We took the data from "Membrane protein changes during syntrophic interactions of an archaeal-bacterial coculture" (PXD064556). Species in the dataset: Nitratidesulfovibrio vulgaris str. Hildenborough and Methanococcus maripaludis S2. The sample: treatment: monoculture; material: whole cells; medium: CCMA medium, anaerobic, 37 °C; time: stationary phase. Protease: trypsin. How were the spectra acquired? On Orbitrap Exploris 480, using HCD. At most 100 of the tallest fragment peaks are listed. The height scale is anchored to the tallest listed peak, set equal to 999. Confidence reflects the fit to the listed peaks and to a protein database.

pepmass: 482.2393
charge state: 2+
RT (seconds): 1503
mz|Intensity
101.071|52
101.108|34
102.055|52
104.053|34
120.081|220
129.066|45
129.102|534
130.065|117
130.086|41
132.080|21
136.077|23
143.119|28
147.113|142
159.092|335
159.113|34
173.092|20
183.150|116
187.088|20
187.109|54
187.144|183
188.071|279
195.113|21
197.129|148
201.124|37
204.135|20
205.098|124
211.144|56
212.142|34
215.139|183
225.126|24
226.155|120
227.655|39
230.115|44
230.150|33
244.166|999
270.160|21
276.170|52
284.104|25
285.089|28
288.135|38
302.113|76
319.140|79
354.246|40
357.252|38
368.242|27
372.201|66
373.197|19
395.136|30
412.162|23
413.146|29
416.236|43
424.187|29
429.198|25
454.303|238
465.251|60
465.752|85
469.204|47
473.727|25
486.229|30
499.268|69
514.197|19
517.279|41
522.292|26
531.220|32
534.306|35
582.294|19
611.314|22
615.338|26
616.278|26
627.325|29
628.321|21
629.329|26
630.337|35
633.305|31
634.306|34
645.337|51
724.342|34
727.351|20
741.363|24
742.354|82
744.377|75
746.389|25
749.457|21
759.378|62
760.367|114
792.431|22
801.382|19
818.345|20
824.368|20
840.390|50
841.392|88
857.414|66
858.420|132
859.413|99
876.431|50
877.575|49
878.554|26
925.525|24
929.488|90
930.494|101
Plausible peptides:
  KTWTQNW (very likely)
Molecular formula: C45H62N12O12
Calculated mass: 962.4610 Da
Intensity explained: 17%
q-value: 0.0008
Protein match: Conserved archaeal protein (MMP0141, Q6M0X7)
Position in protein: 23-29
Organism: Methanococcus maripaludis
Peptide ends: one end was not made by the enzyme
Residues whose order the peaks leave open: K1-T2, W3-T4
Assignments: {"205.10": "y1", "319.14": "y2", "230.15": "b2", "517.28": "b4", "645.34": "b5", "759.38": "b6", "187.09": "y1-H2O", "302.11": "y2-NH3", "531.22": "y4-NH3", "818.35": "y6-NH3", "212.14": "b2-H2O", "499.27": "b4-H2O", "627.33": "b5-H2O", "741.36": "b6-H2O", "742.35": "b6-NH3", "101.11": "a1", "473.73": "prec-NH3++", "101.07": "Q immonium", "159.09": "W immonium"}